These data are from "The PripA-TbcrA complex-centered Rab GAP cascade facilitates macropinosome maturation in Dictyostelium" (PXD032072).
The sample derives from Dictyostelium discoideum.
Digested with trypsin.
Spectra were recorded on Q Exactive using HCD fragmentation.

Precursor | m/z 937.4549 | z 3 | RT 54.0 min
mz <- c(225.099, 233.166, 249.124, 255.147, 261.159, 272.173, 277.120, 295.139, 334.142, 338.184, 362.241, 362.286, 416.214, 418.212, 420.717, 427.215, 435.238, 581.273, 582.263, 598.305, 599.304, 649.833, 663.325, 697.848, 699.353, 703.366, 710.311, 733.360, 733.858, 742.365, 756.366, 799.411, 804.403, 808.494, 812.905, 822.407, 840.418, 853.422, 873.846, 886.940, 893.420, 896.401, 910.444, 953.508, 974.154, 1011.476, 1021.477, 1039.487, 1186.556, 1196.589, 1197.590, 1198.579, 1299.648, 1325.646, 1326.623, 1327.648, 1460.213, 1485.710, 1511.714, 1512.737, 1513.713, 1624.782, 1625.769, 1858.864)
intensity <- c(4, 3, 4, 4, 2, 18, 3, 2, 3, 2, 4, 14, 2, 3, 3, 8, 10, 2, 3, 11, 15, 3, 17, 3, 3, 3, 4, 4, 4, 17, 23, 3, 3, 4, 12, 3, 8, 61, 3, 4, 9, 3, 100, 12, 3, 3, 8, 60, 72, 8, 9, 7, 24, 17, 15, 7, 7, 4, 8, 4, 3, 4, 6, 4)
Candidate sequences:
1) ADKTTVSHIAGDEWLFEGPGTYYPR: very strong
Chemical formula: C128H184N32O40
Theoretical neutral mass: 2809.3348 Da
Precursor mass error: +2.9 ppm
Organism: Dictyostelium discoideum
Measured neutral mass: 2809.343 Da
Peak identities: internal SH (225.099); internal LF-CO (233.166); internal FE-CO (249.124); y2-NH3 (255.147); internal LF (261.159); y2 (272.173); internal FE (277.120); internal FEG (334.142); internal SHI (338.184); b4 (416.214); y3-NH3 (418.212); b8++ (420.717); y7++ (427.215); y3 (435.238); y4-NH3 (581.273); y4 (598.305); b6-NH3 (599.304); b13++ (663.325); y5 (699.353); b7 (703.366); y6 (756.366); b15-NH3++ (804.403); b15++ (812.905); b8-H2O (822.407); b8 (840.418); y7 (853.422); y8-NH3 (893.420); y8 (910.444); b9 (953.508); y9-H2O (1021.477); y9 (1039.487); y10 (1186.556); b12 (1196.589); b12 M+1 (1197.590); y11 (1299.648); b13 (1325.646); y12 (1485.710); b14 (1511.714); b15 (1624.782)